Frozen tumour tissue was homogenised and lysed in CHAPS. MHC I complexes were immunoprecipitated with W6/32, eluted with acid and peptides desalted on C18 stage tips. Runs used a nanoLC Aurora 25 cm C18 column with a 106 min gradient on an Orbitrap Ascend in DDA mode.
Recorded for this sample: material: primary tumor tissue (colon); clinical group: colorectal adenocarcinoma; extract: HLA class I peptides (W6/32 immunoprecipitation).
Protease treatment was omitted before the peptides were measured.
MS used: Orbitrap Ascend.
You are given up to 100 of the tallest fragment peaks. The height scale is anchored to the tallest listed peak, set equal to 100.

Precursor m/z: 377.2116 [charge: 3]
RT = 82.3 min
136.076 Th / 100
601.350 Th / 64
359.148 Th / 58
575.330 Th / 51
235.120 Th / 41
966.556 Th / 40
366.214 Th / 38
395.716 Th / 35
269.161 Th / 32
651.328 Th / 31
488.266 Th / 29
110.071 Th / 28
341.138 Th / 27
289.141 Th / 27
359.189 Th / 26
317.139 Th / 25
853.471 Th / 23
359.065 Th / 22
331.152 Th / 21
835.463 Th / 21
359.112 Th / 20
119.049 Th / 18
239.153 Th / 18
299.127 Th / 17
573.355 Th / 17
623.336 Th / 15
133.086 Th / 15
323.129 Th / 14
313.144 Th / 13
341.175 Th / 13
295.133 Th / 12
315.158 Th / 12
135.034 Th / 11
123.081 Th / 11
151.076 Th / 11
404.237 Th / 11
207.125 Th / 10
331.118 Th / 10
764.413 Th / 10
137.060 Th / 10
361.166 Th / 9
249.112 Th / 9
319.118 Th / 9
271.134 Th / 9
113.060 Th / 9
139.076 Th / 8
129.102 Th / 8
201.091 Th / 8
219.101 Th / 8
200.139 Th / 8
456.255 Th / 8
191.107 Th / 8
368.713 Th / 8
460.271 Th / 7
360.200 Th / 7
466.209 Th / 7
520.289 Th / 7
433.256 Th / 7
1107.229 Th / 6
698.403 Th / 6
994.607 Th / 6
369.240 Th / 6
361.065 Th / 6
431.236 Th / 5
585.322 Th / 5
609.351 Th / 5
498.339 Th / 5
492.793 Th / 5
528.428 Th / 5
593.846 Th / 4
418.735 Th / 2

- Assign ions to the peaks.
  269.161,y2 +HL
366.214,y3 +P
853.471,y7
966.556,y8 +L
433.256,b3 +YLR
520.289,b4 +S
651.328,b5 +M
764.413,b6 +I
431.236,b7(2+) +P
835.463,y7-H2O
623.336,a5
488.266,LRSM internal
110.071,H immonium
136.076,Y immonium

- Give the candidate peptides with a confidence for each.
  YLRSMIPHL, confident

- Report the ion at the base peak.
  m/z 136.076 is due to Y immonium, that is, the immonium ion of tyrosine.

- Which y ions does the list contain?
  y2, y3, y7 and y8.